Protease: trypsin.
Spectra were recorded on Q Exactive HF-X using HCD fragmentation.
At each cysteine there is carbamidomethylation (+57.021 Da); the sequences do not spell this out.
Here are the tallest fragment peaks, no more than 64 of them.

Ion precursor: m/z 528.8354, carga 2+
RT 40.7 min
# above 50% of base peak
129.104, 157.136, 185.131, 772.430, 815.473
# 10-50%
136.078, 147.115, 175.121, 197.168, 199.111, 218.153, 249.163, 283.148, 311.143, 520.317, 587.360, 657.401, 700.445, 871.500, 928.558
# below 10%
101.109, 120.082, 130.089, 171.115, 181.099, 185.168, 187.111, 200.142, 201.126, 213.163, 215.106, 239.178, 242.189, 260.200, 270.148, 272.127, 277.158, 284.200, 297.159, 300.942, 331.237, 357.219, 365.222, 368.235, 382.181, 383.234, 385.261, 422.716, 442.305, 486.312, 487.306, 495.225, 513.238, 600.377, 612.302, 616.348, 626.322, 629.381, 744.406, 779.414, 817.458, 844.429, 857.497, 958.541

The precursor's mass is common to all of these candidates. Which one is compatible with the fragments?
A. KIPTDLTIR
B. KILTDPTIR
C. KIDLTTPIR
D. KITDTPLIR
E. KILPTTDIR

C, i.e. KIDLTTPIR. Ion types: b and y; matched: 4 for A, 5 for B, 9 for C, 4 for D and 4 for E.

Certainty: 0.90
Explained peaks: 815.47 -> y7+ | 928.56 -> y8+ | 700.45 -> y6+ | 587.36 -> y5+ | 175.12 -> y1+ | 520.32 -> precursor-NH3++ | 486.31 -> y4+ | 242.19 -> b2+ | 385.26 -> y3+ | 357.22 -> b3+ | 368.24 -> y3-NH3+ | 101.11 -> a1+